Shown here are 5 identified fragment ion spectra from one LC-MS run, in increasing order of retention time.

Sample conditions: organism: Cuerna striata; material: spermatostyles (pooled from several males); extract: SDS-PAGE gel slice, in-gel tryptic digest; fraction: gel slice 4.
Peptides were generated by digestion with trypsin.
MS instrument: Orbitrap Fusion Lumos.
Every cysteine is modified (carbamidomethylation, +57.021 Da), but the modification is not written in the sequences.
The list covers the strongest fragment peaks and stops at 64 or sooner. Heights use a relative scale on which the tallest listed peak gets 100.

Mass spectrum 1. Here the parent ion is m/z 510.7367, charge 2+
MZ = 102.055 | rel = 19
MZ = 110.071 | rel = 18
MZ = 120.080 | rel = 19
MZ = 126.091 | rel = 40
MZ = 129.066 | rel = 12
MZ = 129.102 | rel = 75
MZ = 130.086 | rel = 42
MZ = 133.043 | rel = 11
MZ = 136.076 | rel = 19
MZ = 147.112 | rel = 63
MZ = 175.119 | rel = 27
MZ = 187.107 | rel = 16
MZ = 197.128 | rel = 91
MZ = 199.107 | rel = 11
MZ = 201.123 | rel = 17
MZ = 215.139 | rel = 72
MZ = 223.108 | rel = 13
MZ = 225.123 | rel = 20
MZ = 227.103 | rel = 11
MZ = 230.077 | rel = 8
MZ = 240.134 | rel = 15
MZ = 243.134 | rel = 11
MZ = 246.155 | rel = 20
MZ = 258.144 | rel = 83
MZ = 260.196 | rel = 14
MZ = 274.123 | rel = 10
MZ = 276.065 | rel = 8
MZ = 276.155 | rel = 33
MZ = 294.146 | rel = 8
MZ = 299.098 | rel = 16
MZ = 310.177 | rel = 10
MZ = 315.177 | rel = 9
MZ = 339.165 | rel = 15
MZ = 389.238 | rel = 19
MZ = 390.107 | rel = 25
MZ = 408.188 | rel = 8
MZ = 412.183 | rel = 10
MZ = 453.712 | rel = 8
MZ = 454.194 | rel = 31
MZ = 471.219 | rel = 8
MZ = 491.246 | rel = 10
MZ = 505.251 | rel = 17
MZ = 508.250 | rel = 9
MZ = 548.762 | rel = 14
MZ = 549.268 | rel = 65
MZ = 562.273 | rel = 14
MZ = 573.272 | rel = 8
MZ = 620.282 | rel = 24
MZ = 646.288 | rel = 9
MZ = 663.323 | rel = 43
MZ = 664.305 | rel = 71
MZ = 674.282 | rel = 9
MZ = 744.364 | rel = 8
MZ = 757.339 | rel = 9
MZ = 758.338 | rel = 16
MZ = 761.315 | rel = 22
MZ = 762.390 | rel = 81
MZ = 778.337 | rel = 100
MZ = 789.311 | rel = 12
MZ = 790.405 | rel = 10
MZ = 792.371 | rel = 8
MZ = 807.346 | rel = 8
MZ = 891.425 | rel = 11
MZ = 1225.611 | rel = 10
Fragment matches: 147.112 [y1 +K] | 276.155 [y2 +E] | 389.238 [y3 +I] | 549.268 [y4 +C] | 664.305 [y5 +D] | 778.337 [y6 +N] | 891.425 [y7 +L] | 243.134 [b2 +EL] | 129.102 [y1-H2O] | 130.086 [y1-NH3] | 258.144 [y2-H2O] | 646.288 [y5-H2O] | 761.315 [y6-NH3] | 225.123 [b2-H2O] | 339.165 [b3-H2O] | 454.194 [b4-H2O] | 102.055 [a1] | 215.139 [a2] | 230.077 [internal ND] | 274.123 [internal CI] | 276.065 [internal DC] | 390.107 [internal NDC] | 133.043 [Imm-C(cam)]
Best match: ELNDCIEK (99%)
Modified residues: only the fixed ones
Formula: C41H69N11O17S
Precursor mass error: -0.5 ppm
Bonds covered: 7 of 7
Observed mass: 1019.459 Da
Residues the ladder does not order: none

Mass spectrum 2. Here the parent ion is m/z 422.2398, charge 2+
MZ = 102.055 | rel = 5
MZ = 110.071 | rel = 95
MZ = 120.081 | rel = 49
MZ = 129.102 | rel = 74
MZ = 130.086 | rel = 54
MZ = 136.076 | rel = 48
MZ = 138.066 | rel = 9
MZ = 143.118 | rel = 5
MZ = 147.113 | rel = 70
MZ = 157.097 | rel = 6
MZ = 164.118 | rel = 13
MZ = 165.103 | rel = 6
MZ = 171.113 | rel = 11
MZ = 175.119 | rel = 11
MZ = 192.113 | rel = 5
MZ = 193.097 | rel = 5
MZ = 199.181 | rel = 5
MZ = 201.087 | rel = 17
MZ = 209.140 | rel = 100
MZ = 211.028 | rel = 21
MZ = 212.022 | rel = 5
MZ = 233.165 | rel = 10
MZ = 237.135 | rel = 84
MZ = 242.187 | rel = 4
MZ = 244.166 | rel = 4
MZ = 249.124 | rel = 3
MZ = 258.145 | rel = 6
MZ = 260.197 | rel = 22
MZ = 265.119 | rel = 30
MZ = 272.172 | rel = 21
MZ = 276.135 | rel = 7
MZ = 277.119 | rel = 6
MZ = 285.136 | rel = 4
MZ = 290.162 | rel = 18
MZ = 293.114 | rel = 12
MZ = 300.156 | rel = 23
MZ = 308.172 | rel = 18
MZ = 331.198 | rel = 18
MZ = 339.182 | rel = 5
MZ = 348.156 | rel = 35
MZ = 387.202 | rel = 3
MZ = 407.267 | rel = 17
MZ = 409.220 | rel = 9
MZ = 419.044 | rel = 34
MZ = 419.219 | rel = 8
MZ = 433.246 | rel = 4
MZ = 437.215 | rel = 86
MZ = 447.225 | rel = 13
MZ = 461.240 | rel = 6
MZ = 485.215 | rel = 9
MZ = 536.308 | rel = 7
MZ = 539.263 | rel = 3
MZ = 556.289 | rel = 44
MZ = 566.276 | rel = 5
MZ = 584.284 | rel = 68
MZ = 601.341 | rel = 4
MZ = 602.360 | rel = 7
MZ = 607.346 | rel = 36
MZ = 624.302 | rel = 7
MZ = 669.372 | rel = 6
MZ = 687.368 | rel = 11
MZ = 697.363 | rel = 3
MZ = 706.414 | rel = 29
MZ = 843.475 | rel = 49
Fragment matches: 147.113 [y1 +K] | 260.197 [y2 +I] | 407.267 [y3 +F] | 536.308 [y4 +E] | 607.346 [y5 +A] | 706.414 [y6 +V] | 237.135 [b2 +HV] | 308.172 [b3 +A] | 437.215 [b4 +E] | 584.284 [b5 +F] | 697.363 [b6 +I] | 129.102 [y1-H2O] | 130.086 [y1-NH3] | 242.187 [y2-H2O] | 290.162 [b3-H2O] | 566.276 [b5-H2O] | 209.140 [a2] | 409.220 [a4] | 556.289 [a5] | 669.372 [a6] | 843.475 [precursor] | 143.118 [internal VA-CO] | 171.113 [internal VA] | 201.087 [internal AE] | 249.124 [internal EF-CO] | 277.119 [internal EF] | 300.156 [internal VAE] | 348.156 [internal AEF] | 447.225 [internal VAEF] | 461.240 [internal AEFI] | 102.055 [Imm-E] | 110.071 [Imm-H] | 120.081 [Imm-F]
Best match: HVAEFIK (99%)
Modified residues: none
Formula: C40H62N10O10
Precursor mass error: +0.0 ppm
Bonds covered: 6 of 6
Observed mass: 842.465 Da
Residues the ladder does not order: none

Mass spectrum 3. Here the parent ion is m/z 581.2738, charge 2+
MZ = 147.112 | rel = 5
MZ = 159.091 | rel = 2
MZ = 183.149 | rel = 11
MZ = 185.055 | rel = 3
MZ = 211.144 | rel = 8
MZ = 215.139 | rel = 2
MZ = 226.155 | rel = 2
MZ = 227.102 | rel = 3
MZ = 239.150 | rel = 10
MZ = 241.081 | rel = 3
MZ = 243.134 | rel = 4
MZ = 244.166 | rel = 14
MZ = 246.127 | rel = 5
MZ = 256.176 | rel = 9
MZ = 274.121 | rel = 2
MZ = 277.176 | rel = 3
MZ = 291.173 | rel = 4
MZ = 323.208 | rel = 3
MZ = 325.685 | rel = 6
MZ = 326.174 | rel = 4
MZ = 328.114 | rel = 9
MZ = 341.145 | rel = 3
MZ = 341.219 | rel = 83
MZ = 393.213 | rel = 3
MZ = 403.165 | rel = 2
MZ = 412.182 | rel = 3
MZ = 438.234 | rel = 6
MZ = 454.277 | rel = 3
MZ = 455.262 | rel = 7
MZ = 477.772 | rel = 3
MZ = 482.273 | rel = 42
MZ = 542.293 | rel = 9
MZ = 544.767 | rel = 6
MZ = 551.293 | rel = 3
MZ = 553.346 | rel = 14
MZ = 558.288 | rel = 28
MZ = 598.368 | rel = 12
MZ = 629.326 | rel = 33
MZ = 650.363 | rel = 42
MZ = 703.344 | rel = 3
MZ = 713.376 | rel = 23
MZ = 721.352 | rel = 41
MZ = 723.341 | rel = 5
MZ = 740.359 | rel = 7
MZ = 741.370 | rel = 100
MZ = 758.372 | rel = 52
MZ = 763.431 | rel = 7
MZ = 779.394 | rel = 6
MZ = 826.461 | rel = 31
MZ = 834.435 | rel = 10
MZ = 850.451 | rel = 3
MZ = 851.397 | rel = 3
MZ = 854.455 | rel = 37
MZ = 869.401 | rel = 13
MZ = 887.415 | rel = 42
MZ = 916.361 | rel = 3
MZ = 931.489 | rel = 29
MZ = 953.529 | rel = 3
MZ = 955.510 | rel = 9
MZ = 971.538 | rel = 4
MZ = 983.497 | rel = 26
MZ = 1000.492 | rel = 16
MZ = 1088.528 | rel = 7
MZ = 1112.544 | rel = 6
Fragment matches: 147.112 [y1 +K] | 558.288 [y5] | 721.352 [y6 +Y] | 834.435 [y7 +I] | 931.489 [y8 +P] | 328.114 [b3 +DDP] | 703.344 [y6-H2O]
Best match: DDPIYPNEAK (90%)
Modified residues: none
Formula: C51H76N12O19
Precursor mass error: -1.7 ppm
Bonds covered: 5 of 9
Observed mass: 1160.533 Da
Residues the ladder does not order: P6-A9
Probably co-isolated: VRPEVCLEESSNPPK (3+), giving 244.166 [y2] | 256.176 [b2] | 341.219 [y3] | 455.262 [y4] | 482.273 [b4] | 542.293 [y5] | 629.326 [y6] | 741.370 [b6] | 758.372 [y7] | 854.455 [b7] | 887.415 [y8] | 983.497 [b8] | 1000.492 [y9] | 1112.544 [b9]

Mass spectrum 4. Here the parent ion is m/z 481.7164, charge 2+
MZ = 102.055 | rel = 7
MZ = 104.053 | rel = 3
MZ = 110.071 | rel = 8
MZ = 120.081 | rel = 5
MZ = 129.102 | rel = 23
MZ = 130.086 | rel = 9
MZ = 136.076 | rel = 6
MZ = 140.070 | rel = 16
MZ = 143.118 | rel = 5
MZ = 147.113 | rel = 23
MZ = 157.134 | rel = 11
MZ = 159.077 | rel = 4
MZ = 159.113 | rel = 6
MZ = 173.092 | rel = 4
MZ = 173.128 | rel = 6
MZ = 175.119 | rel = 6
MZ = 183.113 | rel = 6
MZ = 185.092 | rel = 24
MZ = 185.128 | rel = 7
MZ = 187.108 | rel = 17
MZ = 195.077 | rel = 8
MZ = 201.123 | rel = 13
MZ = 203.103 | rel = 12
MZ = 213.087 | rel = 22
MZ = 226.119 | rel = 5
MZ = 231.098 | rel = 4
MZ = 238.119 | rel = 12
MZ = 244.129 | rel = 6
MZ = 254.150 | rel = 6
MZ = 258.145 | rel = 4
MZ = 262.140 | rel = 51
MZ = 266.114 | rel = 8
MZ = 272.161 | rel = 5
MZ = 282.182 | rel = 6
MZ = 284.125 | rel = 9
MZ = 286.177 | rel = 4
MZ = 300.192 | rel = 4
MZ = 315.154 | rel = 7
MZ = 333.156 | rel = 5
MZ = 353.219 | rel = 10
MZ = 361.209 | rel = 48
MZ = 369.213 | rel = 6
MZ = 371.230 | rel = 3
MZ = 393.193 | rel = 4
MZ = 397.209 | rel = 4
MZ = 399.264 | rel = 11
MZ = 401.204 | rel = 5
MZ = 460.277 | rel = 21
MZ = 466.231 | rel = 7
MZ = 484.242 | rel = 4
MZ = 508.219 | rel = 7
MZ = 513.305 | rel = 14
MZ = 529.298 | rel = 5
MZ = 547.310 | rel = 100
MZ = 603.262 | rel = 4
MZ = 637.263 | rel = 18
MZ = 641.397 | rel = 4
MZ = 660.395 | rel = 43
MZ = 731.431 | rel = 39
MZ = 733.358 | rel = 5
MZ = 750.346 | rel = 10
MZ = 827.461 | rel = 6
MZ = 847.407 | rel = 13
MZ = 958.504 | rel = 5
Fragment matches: 175.119 [y1 +R] | 393.193 [y3 +MS] | 508.219 [y4 +D] | 637.263 [y5 +E] | 750.346 [y6 +I] | 847.407 [y7 +P] | 213.087 [b2 +DP] | 195.077 [b2-H2O] | 185.092 [a2] | 102.055 [Imm-E] | 104.053 [Imm-M]
Best match: DPIEDMSR (90%)
Modified residues: none
Formula: C38H63N11O16S
Precursor mass error: +0.8 ppm
Bonds covered: 6 of 7
Observed mass: 961.418 Da
Residues the ladder does not order: M6-S7
Probably co-isolated: ETALSVVDK (2+), giving 147.113 [y1] | 231.098 [b2] | 262.140 [y2] | 361.209 [y3] | 460.277 [y4] | 547.310 [y5] | 660.395 [y6] | 731.431 [y7]

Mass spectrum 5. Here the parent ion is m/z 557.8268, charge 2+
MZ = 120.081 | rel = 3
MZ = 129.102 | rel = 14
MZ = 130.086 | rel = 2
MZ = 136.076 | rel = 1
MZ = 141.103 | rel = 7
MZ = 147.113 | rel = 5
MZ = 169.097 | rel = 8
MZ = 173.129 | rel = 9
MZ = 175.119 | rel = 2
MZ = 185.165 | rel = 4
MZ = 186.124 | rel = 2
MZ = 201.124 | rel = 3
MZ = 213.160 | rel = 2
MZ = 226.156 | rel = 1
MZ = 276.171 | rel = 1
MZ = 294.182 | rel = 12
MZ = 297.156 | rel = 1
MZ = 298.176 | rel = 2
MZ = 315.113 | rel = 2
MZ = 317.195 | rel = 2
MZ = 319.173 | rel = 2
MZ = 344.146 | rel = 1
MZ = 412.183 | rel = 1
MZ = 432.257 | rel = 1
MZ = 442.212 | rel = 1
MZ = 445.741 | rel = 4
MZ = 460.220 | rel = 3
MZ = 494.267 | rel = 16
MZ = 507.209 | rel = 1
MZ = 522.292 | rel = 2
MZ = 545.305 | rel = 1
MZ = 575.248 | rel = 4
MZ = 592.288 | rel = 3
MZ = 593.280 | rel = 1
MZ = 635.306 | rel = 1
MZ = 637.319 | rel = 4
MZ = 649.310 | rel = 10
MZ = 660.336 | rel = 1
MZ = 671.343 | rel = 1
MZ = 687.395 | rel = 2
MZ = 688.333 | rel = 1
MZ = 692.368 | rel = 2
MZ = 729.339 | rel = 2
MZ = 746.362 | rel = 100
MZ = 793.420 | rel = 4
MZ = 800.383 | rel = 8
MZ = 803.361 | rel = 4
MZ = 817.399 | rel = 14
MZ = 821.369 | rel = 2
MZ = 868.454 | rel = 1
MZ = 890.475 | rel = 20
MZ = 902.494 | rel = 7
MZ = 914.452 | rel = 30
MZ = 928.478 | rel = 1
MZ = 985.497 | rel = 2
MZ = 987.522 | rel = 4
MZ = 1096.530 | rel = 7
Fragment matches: 147.113 [y1 +K] | 687.395 [y7] | 902.494 [y9 +SQ] | 213.160 [b2 +VL] | 129.102 [y1-H2O] | 130.086 [y1-NH3] | 185.165 [a2]
Best match: VLSQEAGLAVK (90%)
Modified residues: none
Formula: C49H87N13O16
Precursor mass error: -0.3 ppm
Bonds covered: 3 of 10
Observed mass: 1113.639 Da
Residues the ladder does not order: V1-L2, S3-Q4, E5-V10
Probably co-isolated: SLPAPGCISGR (2+), giving 175.119 [y1] | 201.124 [b2] | 298.176 [b3] | 319.173 [y3] | 432.257 [y4] | 592.288 [y5] | 649.310 [y6] | 746.362 [y7] | 817.399 [y8] | 914.452 [y9]